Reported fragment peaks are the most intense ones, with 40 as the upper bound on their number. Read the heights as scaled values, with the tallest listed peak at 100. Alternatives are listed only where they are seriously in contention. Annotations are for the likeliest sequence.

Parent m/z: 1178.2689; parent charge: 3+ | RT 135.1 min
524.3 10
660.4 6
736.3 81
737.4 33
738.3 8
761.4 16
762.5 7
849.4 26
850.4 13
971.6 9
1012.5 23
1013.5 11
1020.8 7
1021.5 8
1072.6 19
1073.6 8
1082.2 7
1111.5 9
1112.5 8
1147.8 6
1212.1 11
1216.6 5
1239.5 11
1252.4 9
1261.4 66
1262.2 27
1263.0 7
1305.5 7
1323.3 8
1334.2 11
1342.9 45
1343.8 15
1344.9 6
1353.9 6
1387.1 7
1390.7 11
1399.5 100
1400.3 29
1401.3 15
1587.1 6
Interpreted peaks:
524.3 y4
736.3 y6 +PD
849.4 y7 +I
1012.5 y8 +Y
1111.5 y9 +V
1239.5 y10 +Q
1387.1 y25 2+
660.4 b4
761.4 b5 +T
1072.6 b8 +PTL
1216.6 b10 +GS
1147.8 b20 2+
1212.1 b21 2+ +Q
1261.4 b22 2+ +V
1342.9 b23 2+ +Y
1399.5 b24 2+ +I
1082.2 b19-H2O 2+
1252.4 b22-H2O 2+
1334.2 b23-H2O 2+ or b23-NH3 2+
1390.7 b24-H2O 2+ or b24-NH3 2+
737.4 y6 isotope
762.5 b5 isotope
850.4 y7 isotope
1013.5 y8 isotope
1073.6 b8 isotope
Likeliest peptide: [+229.1629]-IDAMTPTLGSSNNQLSSSFLQVYIPDYSVR, good
PTMs: a TMT 6/10/11-plex tag on the N-terminus
Elemental formula: C153[13C]4H247N38[15N]O51S
Monoisotopic mass: 3531.7758 Da
Cleavages seen: 10 of 29
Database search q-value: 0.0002
Residues the ladder does not order: I1-M4, P6-L8, G9-S10, S11-L20, P25-D26, Y27-R30

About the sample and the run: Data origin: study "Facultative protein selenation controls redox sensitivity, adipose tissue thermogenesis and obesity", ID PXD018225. Species: Mus musculus. Digestion was done with trypsin. Acquisition details: instrument LTQ Orbitrap Velos, fragmentation CID. Fragment masses are of low resolution, good to about 0.5 m/z.